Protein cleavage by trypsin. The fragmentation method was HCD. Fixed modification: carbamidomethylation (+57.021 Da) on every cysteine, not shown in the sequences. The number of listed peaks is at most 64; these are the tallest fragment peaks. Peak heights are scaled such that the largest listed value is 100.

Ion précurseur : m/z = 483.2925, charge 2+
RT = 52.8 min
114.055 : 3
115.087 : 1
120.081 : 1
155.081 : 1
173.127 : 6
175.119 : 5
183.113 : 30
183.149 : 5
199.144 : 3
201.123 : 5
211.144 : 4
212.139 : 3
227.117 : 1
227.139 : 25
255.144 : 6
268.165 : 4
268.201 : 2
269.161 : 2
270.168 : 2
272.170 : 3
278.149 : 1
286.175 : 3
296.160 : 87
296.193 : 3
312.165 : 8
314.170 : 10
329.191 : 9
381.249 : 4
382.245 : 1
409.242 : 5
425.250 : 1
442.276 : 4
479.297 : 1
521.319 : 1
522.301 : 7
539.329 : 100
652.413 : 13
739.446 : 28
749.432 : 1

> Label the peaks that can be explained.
{"y5+": 539.329, "b3-H2O+": 296.160, "LS-H2O internal": 183.113, "y7+": 739.446, "b2+": 227.139, "y6+": 652.413, "b3+": 314.170, "y3+": 329.191, "y3-NH3+": 312.165, "y5-NH3+": 522.301, "y2-NH3+": 255.144, "LS-CO internal": 173.127, "LP-CO internal": 183.149, "y1+": 175.119, "LS internal": 201.123, "b4-H2O+": 409.242, "LPLG internal": 381.249, "y4+": 442.276, "PLG internal": 268.165, "LP internal": 211.144, "y2+": 272.170, "a3+": 286.175, "b1+": 114.055, "a2+": 199.144, "y5++": 270.168, "y4-NH3+": 425.250, "GP internal": 155.081}

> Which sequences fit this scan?
[Acetyl]-ALSLPLGPR
Estimated probability: 99%

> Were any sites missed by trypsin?
No.